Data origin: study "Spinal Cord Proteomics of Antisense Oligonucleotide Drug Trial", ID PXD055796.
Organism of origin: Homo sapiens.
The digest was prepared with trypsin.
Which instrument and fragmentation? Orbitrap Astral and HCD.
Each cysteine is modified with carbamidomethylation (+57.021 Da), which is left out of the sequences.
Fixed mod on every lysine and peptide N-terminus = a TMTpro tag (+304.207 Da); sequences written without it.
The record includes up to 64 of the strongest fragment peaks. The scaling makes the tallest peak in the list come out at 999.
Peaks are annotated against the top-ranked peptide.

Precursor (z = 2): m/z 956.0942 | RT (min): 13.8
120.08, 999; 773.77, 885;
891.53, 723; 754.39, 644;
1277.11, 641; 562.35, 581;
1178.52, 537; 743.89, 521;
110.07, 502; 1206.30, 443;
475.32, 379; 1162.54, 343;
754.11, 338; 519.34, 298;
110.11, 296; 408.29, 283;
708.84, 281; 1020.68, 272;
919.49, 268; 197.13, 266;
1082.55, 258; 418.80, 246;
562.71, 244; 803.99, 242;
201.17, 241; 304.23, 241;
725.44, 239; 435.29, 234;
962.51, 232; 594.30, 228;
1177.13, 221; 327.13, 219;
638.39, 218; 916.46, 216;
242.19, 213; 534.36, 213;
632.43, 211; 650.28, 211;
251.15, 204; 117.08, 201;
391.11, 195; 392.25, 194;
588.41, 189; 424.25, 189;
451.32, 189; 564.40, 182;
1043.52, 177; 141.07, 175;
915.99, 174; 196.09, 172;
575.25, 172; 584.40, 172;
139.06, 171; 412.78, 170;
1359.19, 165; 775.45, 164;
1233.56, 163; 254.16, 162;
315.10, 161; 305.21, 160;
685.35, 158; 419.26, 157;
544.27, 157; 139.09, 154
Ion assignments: no ion series assigned
Candidate: no reliable match
Neutral mass: 1910.174 Da